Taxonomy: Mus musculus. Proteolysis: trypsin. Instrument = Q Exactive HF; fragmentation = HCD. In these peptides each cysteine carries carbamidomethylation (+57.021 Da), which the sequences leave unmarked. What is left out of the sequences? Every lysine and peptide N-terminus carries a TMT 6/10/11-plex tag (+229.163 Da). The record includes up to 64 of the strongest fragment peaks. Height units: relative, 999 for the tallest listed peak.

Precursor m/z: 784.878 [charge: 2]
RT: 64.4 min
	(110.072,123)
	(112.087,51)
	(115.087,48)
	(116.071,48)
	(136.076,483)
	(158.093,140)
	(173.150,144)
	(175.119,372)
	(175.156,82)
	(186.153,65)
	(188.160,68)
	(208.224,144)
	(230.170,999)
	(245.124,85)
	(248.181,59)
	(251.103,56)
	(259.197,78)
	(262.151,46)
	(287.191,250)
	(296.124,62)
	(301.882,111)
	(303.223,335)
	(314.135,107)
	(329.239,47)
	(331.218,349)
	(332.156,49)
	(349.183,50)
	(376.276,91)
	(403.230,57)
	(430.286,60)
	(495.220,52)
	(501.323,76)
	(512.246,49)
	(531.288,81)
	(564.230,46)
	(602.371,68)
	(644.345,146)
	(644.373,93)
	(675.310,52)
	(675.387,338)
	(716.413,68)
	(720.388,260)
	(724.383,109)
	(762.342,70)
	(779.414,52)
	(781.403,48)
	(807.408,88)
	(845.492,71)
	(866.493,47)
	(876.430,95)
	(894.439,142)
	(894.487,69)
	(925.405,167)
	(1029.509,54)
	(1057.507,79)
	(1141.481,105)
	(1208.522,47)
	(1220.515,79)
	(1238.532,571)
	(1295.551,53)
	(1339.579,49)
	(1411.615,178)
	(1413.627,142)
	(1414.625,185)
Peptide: TPSEYSYYSSR 0.99
Calculated mass: 1567.7357 Da
Bond coverage: 9 of 10
Stretches of unproven order: S3-E4
Peaks accounted for:
m/z 112.087: imm. R-NH3
m/z 136.076: imm. Y
m/z 158.093: y1-NH3
m/z 175.119: y1
m/z 230.170: whole tag
m/z 245.124: y2-NH3
m/z 251.103: internal YS
m/z 262.151: y2
m/z 296.124: internal PSE-H2O
m/z 303.223: a1
m/z 314.135: internal PSE
m/z 331.218: b1
m/z 332.156: y3-NH3
m/z 349.183: y3
m/z 495.220: y4-NH3
m/z 512.246: y4
m/z 564.230: internal PSEYS
m/z 644.345: b4
m/z 675.310: y5
m/z 762.342: y6
m/z 779.414: a5
m/z 807.408: b5
m/z 876.430: b6-H2O
m/z 894.439: b6
m/z 925.405: y7
m/z 1029.509: a7
m/z 1057.507: b7
m/z 1141.481: y9
m/z 1220.515: y10-H2O
m/z 1238.532: y10